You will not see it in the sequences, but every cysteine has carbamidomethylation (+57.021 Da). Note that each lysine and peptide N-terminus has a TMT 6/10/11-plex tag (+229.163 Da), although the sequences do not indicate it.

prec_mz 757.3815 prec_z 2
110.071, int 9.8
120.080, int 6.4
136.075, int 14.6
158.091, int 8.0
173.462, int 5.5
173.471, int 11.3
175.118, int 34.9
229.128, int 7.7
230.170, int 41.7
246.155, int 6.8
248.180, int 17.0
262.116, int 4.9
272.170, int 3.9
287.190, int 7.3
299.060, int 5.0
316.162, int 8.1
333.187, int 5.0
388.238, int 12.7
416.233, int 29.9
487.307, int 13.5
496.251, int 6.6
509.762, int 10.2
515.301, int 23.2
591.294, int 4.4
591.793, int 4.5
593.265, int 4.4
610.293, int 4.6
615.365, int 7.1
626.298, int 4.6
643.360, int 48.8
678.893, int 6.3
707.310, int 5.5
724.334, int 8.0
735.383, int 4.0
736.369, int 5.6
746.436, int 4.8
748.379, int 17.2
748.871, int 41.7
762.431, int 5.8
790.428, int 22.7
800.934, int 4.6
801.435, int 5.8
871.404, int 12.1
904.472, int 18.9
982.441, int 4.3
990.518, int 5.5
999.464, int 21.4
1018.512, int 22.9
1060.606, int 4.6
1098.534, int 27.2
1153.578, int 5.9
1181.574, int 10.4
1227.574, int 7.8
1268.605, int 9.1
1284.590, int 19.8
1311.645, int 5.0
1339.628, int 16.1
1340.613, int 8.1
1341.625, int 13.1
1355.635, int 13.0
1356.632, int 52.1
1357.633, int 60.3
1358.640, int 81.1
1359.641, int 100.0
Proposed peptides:
1) GEVQFNNYSAR, probability 0.99
Modifications: only the fixed ones
Calculated mass: 1512.7524 Da
Intensity explained: 53%
Cleavages seen: 10 of 10
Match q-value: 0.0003
Neutral mass: 1512.748 Da
Order taken from the database: none
Assignments: {"175.12": "y1", "246.16": "y2", "333.19": "y3", "496.25": "y4", "610.29": "y5", "724.33": "y6", "871.40": "y7", "999.46": "y8", "1098.53": "y9", "1227.57": "y10", "287.19": "b1", "416.23": "b2", "515.30": "b3", "643.36": "b4", "790.43": "b5", "904.47": "b6", "1018.51": "b7", "1181.57": "b8", "1268.61": "b9", "158.09": "y1-NH3", "229.13": "y2-NH3", "316.16": "y3-NH3", "593.27": "y5-NH3", "707.31": "y6-NH3", "982.44": "y8-NH3", "388.24": "a2", "487.31": "a3", "615.37": "a4", "762.43": "a5", "990.52": "a7", "1153.58": "a8", "748.38": "p-H2O(2+)", "748.87": "p-NH3(2+)", "262.12": "internal FN", "120.08": "F immonium", "136.08": "Y immonium", "230.17": "whole tag"}

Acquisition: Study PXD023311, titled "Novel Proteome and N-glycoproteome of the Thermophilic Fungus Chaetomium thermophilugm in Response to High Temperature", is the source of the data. Organism: Thermochaetoides thermophila. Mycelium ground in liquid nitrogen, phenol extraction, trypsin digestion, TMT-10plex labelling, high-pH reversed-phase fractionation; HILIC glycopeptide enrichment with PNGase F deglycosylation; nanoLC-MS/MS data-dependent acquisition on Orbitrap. Experimental condition: strain: CGMCC 3.17990; material: mycelium; medium: CCM medium; time: 3 days growth; temperature: 30, 50 and 55 °C mixed in one TMT set; fraction: 1. Digested with trypsin. Instrument and fragmentation method: Q Exactive Plus, HCD.